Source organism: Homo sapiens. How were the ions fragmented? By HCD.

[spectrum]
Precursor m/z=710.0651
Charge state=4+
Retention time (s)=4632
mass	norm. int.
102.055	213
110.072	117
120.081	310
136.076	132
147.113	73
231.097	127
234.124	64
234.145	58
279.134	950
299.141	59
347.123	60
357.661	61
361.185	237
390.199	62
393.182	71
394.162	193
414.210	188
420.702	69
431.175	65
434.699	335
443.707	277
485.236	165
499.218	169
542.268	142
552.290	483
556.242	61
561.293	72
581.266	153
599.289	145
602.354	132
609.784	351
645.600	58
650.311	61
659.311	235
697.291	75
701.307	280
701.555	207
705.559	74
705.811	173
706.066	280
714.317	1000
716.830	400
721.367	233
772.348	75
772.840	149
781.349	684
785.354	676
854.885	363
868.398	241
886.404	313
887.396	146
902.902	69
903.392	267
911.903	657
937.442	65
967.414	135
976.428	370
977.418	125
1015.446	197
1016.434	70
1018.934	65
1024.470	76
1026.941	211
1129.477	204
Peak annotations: y1 +K (147.113); y2 +S (234.145); y6 (721.367); y6²⁺ (361.185); y8 +TD (937.442); y9 +S (1024.470); y10²⁺ +H (581.266); y11²⁺ +G (609.784); y12²⁺ +V (659.311); y13²⁺ +D (716.830); y14²⁺ +E (781.349); y15²⁺ +F (854.885); y16²⁺ +N (911.903); y17²⁺ +E (976.428); y18²⁺ +T (1026.941); b3 +REQ (414.210); b5 +AG (542.268); b6 +G (599.289); b7 +D (714.317); b7²⁺ (357.661); b8 +A (785.354); b8²⁺ (393.182); b9 +T (886.404); b9²⁺ (443.707); b10 +E (1015.446); b11 +N (1129.477); y12-H2O²⁺ (650.311); y14-H2O²⁺ (772.348); y14-NH3²⁺ (772.840); y16-H2O²⁺ (902.902); y16-NH3²⁺ (903.392); y17-H2O²⁺ (967.414); b4-H2O²⁺ (234.124); b7-NH3 (697.291); b9-H2O (868.398); b9-H2O²⁺ (434.699); b10-H2O²⁺ (499.218); b11-H2O²⁺ (556.242); prec-H2O⁴⁺ (705.559); prec-NH3⁴⁺ (705.811); internal-TE (231.097); immonium E (102.055); immonium H (110.072); immonium F (120.081); prec-NH3⁴⁺ M+1 (706.066)
Suggested sequence: REQAGGDATENFEDVGHSTDAREMSK, 99%
PTMs: none
Elemental formula: C113H177N37O47S
Calculated monoisotopic mass: 2836.2318 Da
Mass error: -0.2 ppm
Neutral mass: 2836.231 Da